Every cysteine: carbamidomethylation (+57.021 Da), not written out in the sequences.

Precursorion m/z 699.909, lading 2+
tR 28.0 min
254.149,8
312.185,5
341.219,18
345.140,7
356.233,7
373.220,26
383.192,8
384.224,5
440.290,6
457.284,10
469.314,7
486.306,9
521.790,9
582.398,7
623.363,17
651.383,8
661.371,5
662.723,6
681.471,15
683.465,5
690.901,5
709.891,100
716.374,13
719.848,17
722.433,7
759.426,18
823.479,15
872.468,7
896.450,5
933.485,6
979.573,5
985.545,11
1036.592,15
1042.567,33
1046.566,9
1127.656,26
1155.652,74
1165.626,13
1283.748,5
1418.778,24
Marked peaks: 716.37 [b6]; 872.47 [b8]; 985.55 [b9]; 1042.57 [b10]; 521.79 [b10^2+]; 1155.65 [b11]; 1283.75 [b12]; 1127.66 [a11]; 690.90 [precursor-18^2+]; 341.22 [internal GLGI]
Potential peptides:
#1 IRFPSDVGLGIKP	very high, 99%
Modified residues: none
Molecular formula: C65H107N17O17
Theoretical neutral mass: 1397.8031 Da
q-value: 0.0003
Protein match: Isocitrate dehydrogenase [NADP] (icd, Q1D6J3)
Location: 184-196
Observed mass: 1397.803 Da
Order not shown by the fragments: I1-D6, V7-G8

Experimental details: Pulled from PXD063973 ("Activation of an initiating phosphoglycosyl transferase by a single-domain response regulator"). Organism: Myxococcus xanthus DK 1622. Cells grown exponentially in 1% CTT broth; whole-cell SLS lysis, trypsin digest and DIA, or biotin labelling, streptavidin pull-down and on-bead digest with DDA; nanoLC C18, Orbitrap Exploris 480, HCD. Conditions of this sample: strain: DK1622 background; material: cells. The enzyme used for digestion was trypsin. The instrument was Orbitrap Exploris 480, and the fragmentation method was HCD.